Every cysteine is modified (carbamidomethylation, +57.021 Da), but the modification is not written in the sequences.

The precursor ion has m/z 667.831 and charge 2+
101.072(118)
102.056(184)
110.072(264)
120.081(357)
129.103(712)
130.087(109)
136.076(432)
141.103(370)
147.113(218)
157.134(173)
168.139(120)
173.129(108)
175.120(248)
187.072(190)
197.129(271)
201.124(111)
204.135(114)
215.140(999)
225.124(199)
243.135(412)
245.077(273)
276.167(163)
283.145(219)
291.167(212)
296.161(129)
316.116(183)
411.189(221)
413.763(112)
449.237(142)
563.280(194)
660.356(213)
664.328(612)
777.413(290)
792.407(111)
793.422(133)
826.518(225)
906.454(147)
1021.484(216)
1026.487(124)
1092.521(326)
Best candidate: ELADEITNSASGK
Reliability: 99%
Modifications: none | Formula: C54H91N15O24 | Bond coverage: 10 of 12 | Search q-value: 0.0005 | Measured neutral mass: 1333.647 Da | Termini: one end was not made by the enzyme | Order not fixed by the main ion series: E1-L2, S9-A10
Peak assignments:
mz,ion
102.056,a1
129.103,y1-18
130.087,y1-17
147.113,y1
187.072,AD internal
204.135,y2
215.140,a2
225.124,b2-18
243.135,b2
245.077,DE internal
291.167,y3
296.161,b3-18
316.116,ADE internal
411.189,b4-18
449.237,y5
563.280,y6
664.328,y7
777.413,y8
906.454,y9
1021.484,y10
1092.521,y11

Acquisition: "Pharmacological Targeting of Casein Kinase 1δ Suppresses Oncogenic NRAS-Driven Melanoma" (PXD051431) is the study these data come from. The sample comes from Homo sapiens. The sample: strain: SK-MEL-103; material: cells; treatment: bait: FLAG-S-NRAS Q61R; extract: tandem affinity purification (anti-FLAG then S-protein). Proteolytic enzyme: trypsin. Fragmentation was carried out by HCD, with Q Exactive as the instrument.